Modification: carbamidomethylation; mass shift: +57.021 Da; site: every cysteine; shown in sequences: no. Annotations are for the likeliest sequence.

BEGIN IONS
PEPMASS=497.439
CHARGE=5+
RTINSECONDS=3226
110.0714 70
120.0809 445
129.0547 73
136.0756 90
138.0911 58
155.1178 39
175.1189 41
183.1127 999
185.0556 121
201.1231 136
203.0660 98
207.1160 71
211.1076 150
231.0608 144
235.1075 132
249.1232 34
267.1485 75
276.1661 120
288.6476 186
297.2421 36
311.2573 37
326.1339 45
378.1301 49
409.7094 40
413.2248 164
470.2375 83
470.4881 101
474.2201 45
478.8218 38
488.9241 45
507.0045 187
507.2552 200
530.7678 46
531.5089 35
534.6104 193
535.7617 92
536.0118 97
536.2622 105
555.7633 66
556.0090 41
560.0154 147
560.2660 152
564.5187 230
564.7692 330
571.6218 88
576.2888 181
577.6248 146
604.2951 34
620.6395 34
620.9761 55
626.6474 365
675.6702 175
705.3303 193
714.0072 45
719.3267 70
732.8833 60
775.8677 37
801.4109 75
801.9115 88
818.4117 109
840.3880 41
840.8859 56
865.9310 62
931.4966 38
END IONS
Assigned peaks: y1 (175.1189); y2 (276.1661); y3 (413.2248); y3++ (207.1160); y4 (576.2888); y4++ (288.6476); y5 (705.3303); y6 (818.4117); y6++ (409.7094); y7 (931.4966); y11++ (732.8833); y11+++ (488.9241); y12++ (801.4109); y12+++ (534.6104); y13++ (865.9310); y13+++ (577.6248); y14+++ (626.6474); y15+++ (675.6702); y16+++ (714.0072); b2-H2O (211.1076); b3-H2O (326.1339); a2 (201.1231); internal DD-CO (203.0660); internal DD (231.0608); internal TF (249.1232); internal DDF (378.1301); imm(H) (110.0714); imm(F) (120.0809); imm(Y) (136.0756); y12++ isotope (801.9115)
Plausible peptides: {"EVDDFFEHERTFLLEYHTR": "99%"}
PTMs: none | Bonds covered: 13 of 18 | Source protein: Sorting nexin-32 (SNX32, Q86XE0) | Neutral mass: 2482.159 Da

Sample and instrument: Organism: Homo sapiens. Protease used: trypsin. The technique used to fragment the peptides was HCD.